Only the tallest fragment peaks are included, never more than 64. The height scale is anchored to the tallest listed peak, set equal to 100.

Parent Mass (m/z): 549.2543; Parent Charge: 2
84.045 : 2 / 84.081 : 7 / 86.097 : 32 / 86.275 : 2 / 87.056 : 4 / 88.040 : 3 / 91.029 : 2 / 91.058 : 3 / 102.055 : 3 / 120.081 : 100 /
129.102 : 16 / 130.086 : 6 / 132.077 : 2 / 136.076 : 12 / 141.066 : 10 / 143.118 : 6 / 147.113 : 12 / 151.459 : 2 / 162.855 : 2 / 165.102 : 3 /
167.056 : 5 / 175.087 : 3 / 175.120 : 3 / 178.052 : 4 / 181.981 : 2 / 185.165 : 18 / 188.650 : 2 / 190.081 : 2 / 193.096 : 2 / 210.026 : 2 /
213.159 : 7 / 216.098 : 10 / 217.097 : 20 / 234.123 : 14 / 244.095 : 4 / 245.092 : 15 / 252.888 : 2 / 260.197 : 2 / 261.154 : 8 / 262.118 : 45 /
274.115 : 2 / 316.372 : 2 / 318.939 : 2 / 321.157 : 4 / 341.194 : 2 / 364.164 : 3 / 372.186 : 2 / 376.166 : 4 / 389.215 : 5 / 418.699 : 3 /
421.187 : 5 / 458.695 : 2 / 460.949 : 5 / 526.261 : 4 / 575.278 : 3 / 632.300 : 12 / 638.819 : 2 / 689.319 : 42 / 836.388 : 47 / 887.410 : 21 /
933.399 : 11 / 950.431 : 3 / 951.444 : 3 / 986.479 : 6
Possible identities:
- FNFGGGEQNK (99%)
Mods: none | Elemental formula: C48H68N14O16 | Precursor error: +0.3 ppm | Explained intensity: 60% | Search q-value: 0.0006 | From protein: Energy-dependent translational throttle protein EttA (ettA, A0A1M5SNN9) | Residues: 440-449 | Residues the ladder does not order: G6-E7
Explained peaks:
ion	m/z
immonium E-H2O	84.045
immonium K-NH3	84.081
immonium N	87.056
immonium E	102.055
immonium F	120.081
y1-H2O	129.102
y1-NH3	130.086
y1	147.113
a2	234.123
int GGE	244.095
b2-NH3	245.092
y2	261.154
b2	262.118
y3-NH3	372.186
y3	389.215
y8²⁺	418.699
y5	575.278
y6	632.300
y7	689.319
y8	836.388
y9	950.431

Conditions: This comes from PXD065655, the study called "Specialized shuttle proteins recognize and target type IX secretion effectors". Sampled organism(s): Flavobacterium johnsoniae. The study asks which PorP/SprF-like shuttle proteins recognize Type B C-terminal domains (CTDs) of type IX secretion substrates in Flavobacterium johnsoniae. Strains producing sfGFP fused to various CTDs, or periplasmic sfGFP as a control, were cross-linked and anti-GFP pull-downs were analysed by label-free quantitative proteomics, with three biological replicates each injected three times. Conditions of this sample: strain: CJ1827 (streptomycin-resistant derivative of ATCC 17061); material: cell lysate; medium: Casitone Yeast Extract (CYE); extract: anti-GFP co-immunoprecipitation after DSSO cross-linking. enzyme=trypsin. Instrument | Q Exactive Plus. Where isotope peaks gave a fragment's charge, it was converted to its singly charged m/z.